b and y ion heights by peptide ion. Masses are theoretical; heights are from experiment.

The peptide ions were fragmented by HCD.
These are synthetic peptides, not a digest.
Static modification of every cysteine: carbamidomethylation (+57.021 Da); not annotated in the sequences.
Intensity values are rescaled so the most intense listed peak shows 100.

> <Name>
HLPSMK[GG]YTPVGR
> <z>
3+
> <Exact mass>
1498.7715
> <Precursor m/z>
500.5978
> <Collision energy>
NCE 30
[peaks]
(175.119 6.0) "y1"
(214.634 15.0) "y4(2+)"
(232.140 7.0) "y2"
(251.150 69.0) "b2"
(265.158 3.0) "y5(2+)"
(331.209 5.0) "y3"
(404.710 5.0) "b6(2+)"
(428.262 100.0) "y4"
(435.235 5.0) "b4"
(467.759 4.0) "y7(2+)"
(486.242 2.0) "b7(2+)"
(529.309 43.0) "y5"
(533.279 2.0) "y8(2+)"
(536.766 4.0) "b8(2+)"
(566.276 10.0) "b5"
(625.322 20.0) "y10(2+)"
(681.864 2.0) "y11(2+)"
(692.373 56.0) "y6"
(808.413 9.0) "b6"
(934.510 4.0) "y7"
(1072.524 2.0) "b8"

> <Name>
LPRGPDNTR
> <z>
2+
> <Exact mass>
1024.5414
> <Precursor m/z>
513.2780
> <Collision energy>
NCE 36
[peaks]
(175.119 50.0) "y1"
(367.245 16.7) "b3"
(390.210 100.0) "y3"
(408.210 33.3) "y7(2+)"
(456.736 41.7) "y8(2+)"
(602.289 8.3) "y5"
(636.346 91.7) "b6"
(659.311 91.7) "y6"
(750.389 16.7) "b7"
(851.437 16.7) "b8"

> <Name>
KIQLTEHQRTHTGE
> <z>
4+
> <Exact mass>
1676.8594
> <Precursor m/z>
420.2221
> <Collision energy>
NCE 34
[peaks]
(148.060 100.0) "y1"
(185.626 3.5) "b3(2+)"
(205.082 38.6) "y2"
(242.186 15.8) "b2"
(292.692 3.5) "b5(2+)"
(306.130 22.8) "y3"
(322.490 7.0) "y8(3+)"
(370.245 47.4) "b3"
(414.702 8.8) "y7(2+)"
(458.253 15.8) "b11(3+)"
(483.231 75.4) "y8(2+)"
(483.329 12.3) "b4"
(491.936 3.5) "b12(3+)"
(510.943 8.8) "b13(3+)"
(517.262 12.3) "y13(3+)"
(547.752 38.6) "y9(2+)"
(598.276 59.7) "y10(2+)"
(654.818 28.1) "y11(2+)"
(700.337 12.3) "y6"
(828.396 14.0) "y7"
(965.455 7.0) "y8"

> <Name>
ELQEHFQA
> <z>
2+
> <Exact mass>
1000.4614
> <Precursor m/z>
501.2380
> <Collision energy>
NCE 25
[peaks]
(218.114 32.5) "y2"
(243.134 19.5) "b2"
(365.182 24.7) "y3"
(371.193 13.0) "b3"
(392.685 23.4) "b6(2+)"
(456.714 53.2) "b7(2+)"
(502.241 33.8) "y4"
(631.283 48.0) "y5"
(637.294 40.3) "b5"
(784.362 100.0) "b6"

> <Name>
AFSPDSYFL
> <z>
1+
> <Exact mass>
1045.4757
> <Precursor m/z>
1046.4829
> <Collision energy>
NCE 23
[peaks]
(279.170 2.0) "y2"
(306.145 4.0) "b3"
(518.225 5.0) "b5"
(529.266 2.0) "y4"
(605.257 12.0) "b6"
(741.345 100.0) "y6"
(768.320 76.0) "b7"
(828.377 53.0) "y7"
(915.388 56.0) "b8"
(975.446 1.0) "y8"

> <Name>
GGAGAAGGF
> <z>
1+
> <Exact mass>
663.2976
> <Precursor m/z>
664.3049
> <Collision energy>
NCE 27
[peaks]
(186.087 3.0) "b3"
(223.108 13.0) "y2"
(243.109 4.0) "b4"
(280.129 4.0) "y3"
(314.146 46.0) "b5"
(351.166 33.0) "y4"
(385.183 100.0) "b6"
(422.203 12.0) "y5"
(442.204 37.0) "b7"
(479.225 19.0) "y6"
(499.226 34.0) "b8"
(550.262 9.0) "y7"
(607.283 2.0) "y8"

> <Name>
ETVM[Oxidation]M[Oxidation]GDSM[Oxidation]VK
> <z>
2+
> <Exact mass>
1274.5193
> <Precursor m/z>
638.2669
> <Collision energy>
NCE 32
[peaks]
(147.113 28.0) "y1"
(231.098 14.0) "b2"
(246.181 16.0) "y2"
(330.166 8.0) "b3"
(393.217 9.0) "y3"
(400.170 3.0) "y7(2+)"
(473.688 100.0) "y8(2+)"
(477.201 2.0) "b4"
(480.249 38.0) "y4"
(523.222 39.0) "y9(2+)"
(573.746 9.0) "y10(2+)"
(595.276 18.0) "y5"
(652.297 90.0) "y6"
(799.332 81.0) "y7"
(946.368 51.0) "y8"
(1045.436 8.0) "y9"

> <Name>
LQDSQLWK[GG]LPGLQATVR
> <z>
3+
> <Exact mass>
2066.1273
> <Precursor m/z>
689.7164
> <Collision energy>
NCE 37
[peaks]
(175.119 9.0) "y1"
(242.150 10.0) "b2"
(274.187 1.0) "y2"
(357.177 4.0) "b3"
(375.235 2.0) "y3"
(421.248 12.0) "y8(2+)"
(444.209 8.0) "b4"
(446.272 6.0) "y4"
(557.288 4.0) "b8(2+)"
(572.267 3.0) "b5"
(574.331 10.0) "y5"
(685.352 3.0) "b6"
(687.415 5.0) "y6"
(744.436 18.0) "y7"
(841.489 100.0) "y8"
(871.431 2.0) "b7"
(954.573 18.0) "y9"
(1113.569 1.0) "b8"
(1196.711 7.0) "y10"
(1382.790 3.0) "y11"

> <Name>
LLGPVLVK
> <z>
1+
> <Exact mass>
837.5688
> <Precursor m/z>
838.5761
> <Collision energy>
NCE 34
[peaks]
(147.113 15.0) "y1"
(227.175 10.0) "b2"
(246.181 20.0) "y2"
(284.197 16.0) "b3"
(359.265 46.0) "y3"
(381.250 4.0) "b4"
(458.334 4.0) "y4"
(480.318 86.0) "b5"
(555.386 42.0) "y5"
(593.402 44.0) "b6"
(612.408 100.0) "y6"
(692.471 20.0) "b7"
(725.492 19.0) "y7"

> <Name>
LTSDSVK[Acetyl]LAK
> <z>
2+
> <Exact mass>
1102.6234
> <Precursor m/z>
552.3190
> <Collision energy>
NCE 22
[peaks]
(147.113 8.0) "y1"
(215.139 50.0) "b2"
(218.150 8.0) "y2"
(331.234 6.0) "y3"
(417.198 5.0) "b4"
(445.253 8.0) "y8(2+)"
(495.777 13.0) "y9(2+)"
(501.340 13.0) "y4"
(504.230 3.0) "b5"
(600.408 6.0) "y5"
(603.298 3.0) "b6"
(687.440 11.0) "y6"
(773.404 3.0) "b7"
(802.467 12.0) "y7"
(886.488 3.0) "b8"
(889.499 100.0) "y8"
(957.525 5.0) "b9"
(990.547 18.0) "y9"